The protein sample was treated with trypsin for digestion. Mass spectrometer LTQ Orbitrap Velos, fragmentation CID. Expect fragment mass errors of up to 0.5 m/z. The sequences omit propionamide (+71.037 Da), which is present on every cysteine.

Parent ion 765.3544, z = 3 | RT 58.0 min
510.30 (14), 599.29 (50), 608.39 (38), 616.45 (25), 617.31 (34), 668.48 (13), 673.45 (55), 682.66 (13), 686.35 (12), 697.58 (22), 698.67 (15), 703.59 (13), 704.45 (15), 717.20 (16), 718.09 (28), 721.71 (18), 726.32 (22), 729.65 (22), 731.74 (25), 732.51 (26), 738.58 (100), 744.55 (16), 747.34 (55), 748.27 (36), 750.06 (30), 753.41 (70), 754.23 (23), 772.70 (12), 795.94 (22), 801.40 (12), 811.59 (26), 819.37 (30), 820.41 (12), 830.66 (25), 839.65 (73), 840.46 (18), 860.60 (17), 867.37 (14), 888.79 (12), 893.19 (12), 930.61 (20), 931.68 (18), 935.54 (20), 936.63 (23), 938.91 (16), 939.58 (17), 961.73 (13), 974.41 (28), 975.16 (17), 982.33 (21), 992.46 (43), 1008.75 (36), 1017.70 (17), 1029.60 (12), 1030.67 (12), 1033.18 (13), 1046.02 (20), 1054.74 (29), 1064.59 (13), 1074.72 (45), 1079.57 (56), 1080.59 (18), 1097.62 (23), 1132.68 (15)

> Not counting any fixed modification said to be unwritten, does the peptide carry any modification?
Modifications to report: none.

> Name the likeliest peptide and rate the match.
SVTDDVSDPNNASGYVYSYIK
P(correct): 99%
Alternative assignments: none

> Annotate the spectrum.
738.58 y13++, 839.65 y15++, 1079.57 y9, 673.45 y5, 599.29 b6-H2O or b12-H2O++, 1074.72 b20++, 992.46 y8, 608.39 b12++, 617.31 b6, 819.37 b8, 1054.74 y19++, 811.59 b16++, 936.63 b18++, 795.94 y14++, 935.54 y7, 1080.59 y9 M+1, 510.30 y4, 686.35 b7-H2O, 820.41 b8 M+1, 801.40 b8-H2O, 893.19 b17++

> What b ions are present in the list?
b6, b8, b12, b16, b17, b18 and b20.

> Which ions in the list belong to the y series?
y4, y5, y7, y8, y9, y13, y14, y15 and y19.